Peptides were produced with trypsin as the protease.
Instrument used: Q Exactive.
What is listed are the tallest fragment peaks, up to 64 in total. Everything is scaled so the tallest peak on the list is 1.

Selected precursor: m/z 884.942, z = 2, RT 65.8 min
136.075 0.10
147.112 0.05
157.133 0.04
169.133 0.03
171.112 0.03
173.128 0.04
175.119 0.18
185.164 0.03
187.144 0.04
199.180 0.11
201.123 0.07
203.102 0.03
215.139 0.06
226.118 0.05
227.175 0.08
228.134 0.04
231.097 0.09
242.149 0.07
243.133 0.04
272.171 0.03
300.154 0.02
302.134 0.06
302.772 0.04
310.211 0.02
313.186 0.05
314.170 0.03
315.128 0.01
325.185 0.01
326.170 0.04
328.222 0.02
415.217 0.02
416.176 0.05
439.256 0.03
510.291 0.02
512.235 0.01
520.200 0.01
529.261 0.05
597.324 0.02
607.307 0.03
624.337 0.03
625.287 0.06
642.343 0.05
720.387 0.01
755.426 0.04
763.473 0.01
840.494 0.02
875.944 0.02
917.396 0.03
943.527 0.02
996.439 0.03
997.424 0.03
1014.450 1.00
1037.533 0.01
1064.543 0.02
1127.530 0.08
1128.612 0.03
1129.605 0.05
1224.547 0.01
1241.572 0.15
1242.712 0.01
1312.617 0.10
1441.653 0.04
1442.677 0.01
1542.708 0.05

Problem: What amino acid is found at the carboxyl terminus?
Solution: Arginine [R].

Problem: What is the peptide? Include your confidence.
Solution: LLTEANIPYESSFER
Match probability: 99%

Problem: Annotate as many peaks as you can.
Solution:
Imm-Y 136.075
y1 175.119
internal-LT-CO 187.144
a2 199.180
internal-TE-CO 203.102
internal-LT 215.139
b2 227.175
internal-NI 228.134
internal-TE 231.097
internal-TEA 302.134
b3-H2O 310.211
internal-EAN 315.128
internal-NIP 325.185
b3 328.222
internal-LTEA 415.217
internal-TEAN 416.176
b4-H2O 439.256
b5-H2O 510.291
b6-H2O 624.337
y5 625.287
b6 642.343
b7 755.426
y7 917.396
y8-H2O 996.439
y8-NH3 997.424
y8 1014.450
y9 1127.530
y10-NH3 1224.547
y10 1241.572
y11 1312.617
y12 1441.653
y13 1542.708

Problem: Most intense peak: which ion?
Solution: mz=1014.450; ion=y8; description=the last 8 residues (PYESSFER), charge 1+

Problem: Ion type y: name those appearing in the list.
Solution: y1, y5, y7, y8, y9, y10, y11, y12 and y13.

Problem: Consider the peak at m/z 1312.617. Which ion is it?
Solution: Identity of m/z 1312.617: y11 - the last 11 residues (ANIPYESSFER), charge 1+.